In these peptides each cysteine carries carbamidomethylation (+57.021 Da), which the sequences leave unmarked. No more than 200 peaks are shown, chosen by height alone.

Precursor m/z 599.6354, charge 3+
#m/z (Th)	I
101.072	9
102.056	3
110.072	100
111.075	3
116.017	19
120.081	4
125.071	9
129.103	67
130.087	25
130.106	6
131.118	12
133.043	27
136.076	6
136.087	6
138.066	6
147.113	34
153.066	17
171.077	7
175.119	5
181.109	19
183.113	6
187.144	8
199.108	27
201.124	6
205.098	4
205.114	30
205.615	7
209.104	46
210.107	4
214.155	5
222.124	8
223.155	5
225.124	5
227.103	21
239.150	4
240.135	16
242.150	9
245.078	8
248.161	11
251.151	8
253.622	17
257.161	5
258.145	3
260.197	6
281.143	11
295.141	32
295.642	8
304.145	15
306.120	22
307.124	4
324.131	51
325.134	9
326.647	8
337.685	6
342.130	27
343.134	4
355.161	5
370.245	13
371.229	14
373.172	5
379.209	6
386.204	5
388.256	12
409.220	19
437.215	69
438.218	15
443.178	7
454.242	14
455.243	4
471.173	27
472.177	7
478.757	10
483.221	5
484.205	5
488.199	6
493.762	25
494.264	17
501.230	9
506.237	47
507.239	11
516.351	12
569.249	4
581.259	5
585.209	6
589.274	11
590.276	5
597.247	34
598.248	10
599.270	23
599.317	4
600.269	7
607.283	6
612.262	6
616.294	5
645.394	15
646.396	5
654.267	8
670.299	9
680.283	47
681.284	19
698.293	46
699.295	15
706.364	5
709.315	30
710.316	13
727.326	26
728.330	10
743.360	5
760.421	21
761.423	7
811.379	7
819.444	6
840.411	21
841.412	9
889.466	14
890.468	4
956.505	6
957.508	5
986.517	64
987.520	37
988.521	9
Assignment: HADICTLPEDEKQIK
Reliability: firm
Mods: only the fixed ones
Bond coverage: 13 of 14
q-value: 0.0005
From protein: Albumin (ALB, P35747)
Precursor neutral mass: 1795.884 Da
Cleavage: one end was not made by the enzyme
Order not shown by the fragments: H1-A2
Fragment assignments:
101.072: imm Q
102.056: imm E
110.072: imm H
111.075: imm H iso1
129.103: y1-H2O
130.087: y1-NH3
130.106: y1-H2O iso1
133.043: imm C(cam)
147.113: y1
181.109: a2
199.108: int. PE-CO
209.104: b2
210.107: b2 iso1
214.155: int. QI-CO
227.103: int. PE
240.135: int. EK-H2O
242.150: int. QI
245.078: int. ED
257.161: int. KQ
258.145: int. EK
260.197: y2
306.120: b3-H2O
307.124: b3-H2O iso1
324.131: b3
325.134: b3 iso1
342.130: int. PED
343.134: int. PED iso1
355.161: int. DEK-H2O
370.245: y3-H2O
371.229: y3-NH3
373.172: int. DEK
386.204: int. EKQ
388.256: y3
409.220: a4
437.215: b4
438.218: b4 iso1
471.173: int. PEDE
472.177: int. PEDE iso1
493.762: y8 2+
494.264: y8 2+ iso1
501.230: int. DEKQ
516.351: y4
569.249: a5
597.247: b5
598.248: b5 iso1
599.270: int. PEDEK
600.269: int. PEDEK iso1
645.394: y5
646.396: y5 iso1
670.299: a6
680.283: b6-H2O
681.284: b6-H2O iso1
698.293: b6
699.295: b6 iso1
727.326: int. PEDEKQ
728.330: int. PEDEKQ iso1
760.421: y6
761.423: y6 iso1
811.379: b7
889.466: y7
890.468: y7 iso1
986.517: y8
987.520: y8 iso1
988.521: y8 iso2

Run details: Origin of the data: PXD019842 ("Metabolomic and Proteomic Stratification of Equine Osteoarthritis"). Origin (species): Equus caballus. Sample conditions: material: synovial fluid; extract: native (no depletion). The peptides result from digestion with trypsin. MS instrument: Q Exactive.